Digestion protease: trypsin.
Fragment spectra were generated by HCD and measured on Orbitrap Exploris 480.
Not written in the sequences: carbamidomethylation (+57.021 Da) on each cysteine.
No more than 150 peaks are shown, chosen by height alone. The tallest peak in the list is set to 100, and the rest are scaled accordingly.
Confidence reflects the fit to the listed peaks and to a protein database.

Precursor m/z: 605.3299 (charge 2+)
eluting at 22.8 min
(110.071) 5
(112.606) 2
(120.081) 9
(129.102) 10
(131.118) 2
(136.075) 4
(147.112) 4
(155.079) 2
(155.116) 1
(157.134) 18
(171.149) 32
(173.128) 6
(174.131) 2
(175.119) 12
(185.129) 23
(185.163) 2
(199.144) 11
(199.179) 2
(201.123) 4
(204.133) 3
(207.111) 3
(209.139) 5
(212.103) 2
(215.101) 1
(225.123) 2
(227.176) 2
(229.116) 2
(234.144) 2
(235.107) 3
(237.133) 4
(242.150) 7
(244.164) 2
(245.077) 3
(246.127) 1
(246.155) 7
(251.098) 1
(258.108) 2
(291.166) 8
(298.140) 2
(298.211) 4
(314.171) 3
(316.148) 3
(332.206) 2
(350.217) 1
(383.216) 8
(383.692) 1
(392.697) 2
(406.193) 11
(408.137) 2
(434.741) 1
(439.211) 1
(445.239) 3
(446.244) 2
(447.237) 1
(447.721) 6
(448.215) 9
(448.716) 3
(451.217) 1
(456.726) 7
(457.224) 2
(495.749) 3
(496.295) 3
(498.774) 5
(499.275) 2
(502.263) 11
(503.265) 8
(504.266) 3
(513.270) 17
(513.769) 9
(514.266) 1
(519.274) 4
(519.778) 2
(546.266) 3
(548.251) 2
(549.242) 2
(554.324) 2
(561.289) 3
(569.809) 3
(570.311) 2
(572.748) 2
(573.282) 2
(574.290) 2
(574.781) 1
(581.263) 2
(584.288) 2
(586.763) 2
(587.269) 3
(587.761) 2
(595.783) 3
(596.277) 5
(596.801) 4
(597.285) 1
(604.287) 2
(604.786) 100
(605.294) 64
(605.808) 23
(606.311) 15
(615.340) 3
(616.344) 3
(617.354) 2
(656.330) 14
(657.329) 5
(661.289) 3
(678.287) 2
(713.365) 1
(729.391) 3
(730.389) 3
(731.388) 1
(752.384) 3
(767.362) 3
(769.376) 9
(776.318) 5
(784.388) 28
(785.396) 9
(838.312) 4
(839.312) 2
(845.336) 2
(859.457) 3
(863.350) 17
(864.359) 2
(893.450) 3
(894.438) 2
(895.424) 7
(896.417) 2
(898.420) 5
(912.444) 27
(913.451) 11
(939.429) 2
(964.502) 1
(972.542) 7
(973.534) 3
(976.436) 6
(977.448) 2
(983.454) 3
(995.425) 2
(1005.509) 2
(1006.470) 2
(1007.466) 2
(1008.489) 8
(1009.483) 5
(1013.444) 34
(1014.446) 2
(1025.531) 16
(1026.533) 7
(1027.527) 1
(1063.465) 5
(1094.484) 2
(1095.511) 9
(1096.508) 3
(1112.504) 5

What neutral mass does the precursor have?
1208.645 Da, from (m/z − 1.00728) × 2.

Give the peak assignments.
175.119 y1
246.155 y2
383.216 y3
496.295 y4
656.330 y5
784.388 y6
392.697 y6^2
912.444 y7
456.726 y7^2
1025.531 y8
513.270 y8^2
569.809 y9^2
185.129 b2
298.211 b3
554.324 b5
964.502 b8
767.362 y6-NH3
895.424 y7-NH3
448.215 y7-NH3^2
157.134 a2
110.071 immonium H
448.716 y7-NH3^2 isotope
457.224 y7^2 isotope
513.769 y8^2 isotope
514.266 y8^2 2nd isotope
570.311 y9^2 isotope
657.329 y5 isotope
785.396 y6 isotope
913.451 y7 isotope
1026.533 y8 isotope

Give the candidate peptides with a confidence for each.
ALLQQCLHAR
Confidence: 99%
Alternative assignments: nothing close
Another precursor seems to contribute: LSDYNIGPNSK [z=2] - y1 147.112, b2 201.123, y2 234.144, b3 316.148, y4 445.239, y5 502.263, y7 729.391